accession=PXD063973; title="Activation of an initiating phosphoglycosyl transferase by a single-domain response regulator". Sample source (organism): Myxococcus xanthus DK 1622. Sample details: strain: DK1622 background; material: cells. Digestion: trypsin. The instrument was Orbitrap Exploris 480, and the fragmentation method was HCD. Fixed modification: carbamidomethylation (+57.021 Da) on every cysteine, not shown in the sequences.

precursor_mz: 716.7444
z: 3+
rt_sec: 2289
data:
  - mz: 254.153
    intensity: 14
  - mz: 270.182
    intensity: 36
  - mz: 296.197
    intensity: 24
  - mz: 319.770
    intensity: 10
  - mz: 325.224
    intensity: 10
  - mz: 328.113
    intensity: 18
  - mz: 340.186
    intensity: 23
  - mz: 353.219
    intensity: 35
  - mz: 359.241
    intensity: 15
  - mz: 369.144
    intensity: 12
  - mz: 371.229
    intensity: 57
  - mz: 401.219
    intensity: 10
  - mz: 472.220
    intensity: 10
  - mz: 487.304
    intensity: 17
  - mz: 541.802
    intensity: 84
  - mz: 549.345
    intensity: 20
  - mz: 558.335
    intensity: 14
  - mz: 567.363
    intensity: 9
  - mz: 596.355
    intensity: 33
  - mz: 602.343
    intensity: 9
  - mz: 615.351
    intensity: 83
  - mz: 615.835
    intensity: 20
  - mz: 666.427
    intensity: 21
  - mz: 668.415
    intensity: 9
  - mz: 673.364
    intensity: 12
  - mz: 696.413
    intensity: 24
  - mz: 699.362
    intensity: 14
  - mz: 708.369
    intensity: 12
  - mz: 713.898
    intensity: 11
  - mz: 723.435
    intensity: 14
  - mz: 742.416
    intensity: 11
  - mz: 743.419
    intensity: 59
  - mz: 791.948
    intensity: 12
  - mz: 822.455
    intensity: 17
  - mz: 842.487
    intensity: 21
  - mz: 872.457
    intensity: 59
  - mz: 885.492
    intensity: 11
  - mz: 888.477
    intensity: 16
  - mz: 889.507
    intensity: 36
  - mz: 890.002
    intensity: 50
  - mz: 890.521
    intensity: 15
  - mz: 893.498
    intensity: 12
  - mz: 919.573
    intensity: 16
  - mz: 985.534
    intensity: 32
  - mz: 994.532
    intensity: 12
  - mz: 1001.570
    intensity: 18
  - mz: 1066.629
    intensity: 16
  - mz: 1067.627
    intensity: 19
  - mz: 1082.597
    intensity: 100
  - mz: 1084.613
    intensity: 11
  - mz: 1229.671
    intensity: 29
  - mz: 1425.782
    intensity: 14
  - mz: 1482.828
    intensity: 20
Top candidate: GVLTPVVGPVFPLEQGAQALR, 0.99
Matched intensity: 71%
Cleavages seen: 13 of 20
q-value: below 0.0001
Protein: Oxidoreductase, zinc-binding dehydrogenase family (MXAN_6107, Q1CZD1)
Residues: 287-307
Species: Myxococcus xanthus
Observed mass: 2147.211 Da
Order not shown by the fragments: G1-L3, P5-V7, P9-V10, A19-R21
Peak annotations:
y3	359.241
y4	487.304
y5	558.335
y6	615.351
y7	743.419
y8	872.457
y9	985.534
y10	1082.597
y10^2	541.802
y11	1229.671
y13	1425.782
y14	1482.828
y17^2	889.507
b3	270.182
b4	371.229
b7	666.427
b8	723.435
b10	919.573
b11	1066.629
b4-18	353.219
b6-18	549.345
internal-VGP	254.153
internal-PVV	296.197
internal-PLE	340.186
internal-GPVF	401.219
y17^2 13C	890.002
b11 13C	1067.627